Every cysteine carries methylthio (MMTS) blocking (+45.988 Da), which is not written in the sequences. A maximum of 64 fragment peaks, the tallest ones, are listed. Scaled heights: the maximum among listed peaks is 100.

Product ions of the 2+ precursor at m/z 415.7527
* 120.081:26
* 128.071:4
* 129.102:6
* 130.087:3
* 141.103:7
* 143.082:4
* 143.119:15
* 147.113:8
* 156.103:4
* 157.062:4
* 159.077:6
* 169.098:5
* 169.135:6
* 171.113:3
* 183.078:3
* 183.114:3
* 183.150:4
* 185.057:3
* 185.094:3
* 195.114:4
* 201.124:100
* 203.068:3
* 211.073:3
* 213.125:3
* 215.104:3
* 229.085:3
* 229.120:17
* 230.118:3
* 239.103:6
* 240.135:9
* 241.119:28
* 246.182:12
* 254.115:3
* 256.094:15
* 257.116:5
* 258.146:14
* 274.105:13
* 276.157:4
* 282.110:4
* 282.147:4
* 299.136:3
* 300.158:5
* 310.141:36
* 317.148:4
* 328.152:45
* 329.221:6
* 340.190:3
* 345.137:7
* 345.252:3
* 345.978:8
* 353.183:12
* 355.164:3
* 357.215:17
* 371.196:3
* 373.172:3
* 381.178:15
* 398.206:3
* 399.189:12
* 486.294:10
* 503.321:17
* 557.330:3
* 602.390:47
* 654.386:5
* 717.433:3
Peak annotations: y1-H2O (129.102), y1-NH3 (130.087), y1 (147.113), a2 (201.124), b2 (229.120), internal VSA-H2O (240.135), y2 (246.182), internal VSA (258.146), y3 (345.252), internal VSAV (357.215), y5-NH3 (486.294), y5 (503.321), y6 (602.390)
Top hit: DIVSAVVK
Chance of being right: 0.95
Theoretical neutral mass: 829.4909 Da | Mass error: -0.1 ppm | Explained intensity: 40% | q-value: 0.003 | Protein's organism: Saccharomyces cerevisiae

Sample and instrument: The sample was taken from Saccharomyces cerevisiae. Conditions of this sample: material: mitochondria; method: Orbitrap Exploris 480, DDA positive mode. Digestion protease: trypsin.